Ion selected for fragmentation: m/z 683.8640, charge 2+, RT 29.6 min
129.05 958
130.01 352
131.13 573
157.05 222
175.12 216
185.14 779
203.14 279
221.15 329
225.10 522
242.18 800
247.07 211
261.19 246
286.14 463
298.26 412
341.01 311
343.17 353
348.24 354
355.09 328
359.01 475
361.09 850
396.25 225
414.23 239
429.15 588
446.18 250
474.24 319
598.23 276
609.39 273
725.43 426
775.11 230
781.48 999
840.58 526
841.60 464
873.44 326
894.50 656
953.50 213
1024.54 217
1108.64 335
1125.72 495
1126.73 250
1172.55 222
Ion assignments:
* 348.24 = y3
* 598.23 = y5
* 840.58 = y7
* 953.50 = y8
* 1024.54 = y9
* 1125.72 = y10
* 242.18 = b2
* 343.17 = b3
* 414.23 = b4
* 203.14 = y2-NH3
* 225.10 = b2-NH3
* 396.25 = b4-H2O
* 1126.73 = y10 M+1
Putative peptide: LQTAILESYKNS
ID confidence: confident
Mods: none
Chemical formula: C60H99N15O21
Monoisotopic mass: 1365.7140 Da
Share of listed intensity explained: 29%
Cleavages seen: 6 of 11
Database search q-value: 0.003
From protein: Putative septation protein SpoVG (spoVG, B8I060)
Protein positions: 72-83
Neutral mass: 1365.713 Da
Order not shown by the fragments: L1-Q2, L6-E7, S8-Y9, K10-S12

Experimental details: Cell pellets lysed in SDS/DTT buffer at 60 °C, TCA/acetone precipitation, filter-aided sample preparation with Trypsin/LysC digestion; 2D-LC-MS/MS, label-free, on an Orbitrap instrument. Sample details: organism: Ruminiclostridium cellulolyticum + Desulfovibrio vulgaris + Methanospirillum hungatei + Methanosaeta concilii; strain: H10 + Hildenborough + JF-1 + GP6; material: cells (quad-culture cell pellet); medium: modified VM medium with 10 g/L cellulose. Proteolysis: trypsin. Instrument: LTQ Orbitrap Elite; fragmentation: HCD. Low-resolution MS/MS; allow 0.5 m/z on fragment masses.